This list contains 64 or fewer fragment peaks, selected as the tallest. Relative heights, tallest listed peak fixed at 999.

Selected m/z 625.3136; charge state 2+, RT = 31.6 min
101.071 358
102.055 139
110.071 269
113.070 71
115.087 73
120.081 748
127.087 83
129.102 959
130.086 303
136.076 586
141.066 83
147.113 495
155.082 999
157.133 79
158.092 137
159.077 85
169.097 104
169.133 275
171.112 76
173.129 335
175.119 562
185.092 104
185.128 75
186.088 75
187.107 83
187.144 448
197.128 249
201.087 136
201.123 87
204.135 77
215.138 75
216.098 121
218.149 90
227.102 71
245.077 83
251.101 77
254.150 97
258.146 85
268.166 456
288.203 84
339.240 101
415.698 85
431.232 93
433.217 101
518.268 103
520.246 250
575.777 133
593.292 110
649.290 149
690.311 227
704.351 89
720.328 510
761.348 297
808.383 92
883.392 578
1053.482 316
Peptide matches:
1) VPGLYAESSNGR - 99%
Mods: none; Elemental formula: C53H84N16O19; Calculated monoisotopic mass: 1248.6099 Da; Bond coverage: 9 of 11; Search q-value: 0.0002
Ions assigned:
136.076 → immonium Y
883.392 → y_8
175.119 → y_1
720.328 → y_7
268.166 → internal PGL
169.133 → a_2
520.246 → y_5
197.128 → b_2
649.290 → y_6
102.055 → immonium E
158.092 → y_1-NH3
575.777 → y_11²⁺
433.217 → y_4
254.150 → b_3
431.232 → internal PGLY

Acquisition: Protease for the digest: trypsin. Mass spectrometer used: Q Exactive.